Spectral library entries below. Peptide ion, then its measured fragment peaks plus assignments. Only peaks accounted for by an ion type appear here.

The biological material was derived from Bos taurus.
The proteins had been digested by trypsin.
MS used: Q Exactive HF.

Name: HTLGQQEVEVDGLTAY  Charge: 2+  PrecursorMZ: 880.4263
1. 173.093	921 = internal-TA
2. 182.081	523 = y(1)
3. 239.113	422 = b(2)
4. 354.166	432 = y(3)
5. 511.749	436 = b(9)^2
6. 794.379	597 = b(7)
7. 893.445	999 = b(8)
8. 1022.487	867 = b(9)
9. 1121.563	791 = b(10)
10. 1236.604	497 = b(11)
11. 1293.598	815 = b(12)
Confidence: very high, 99%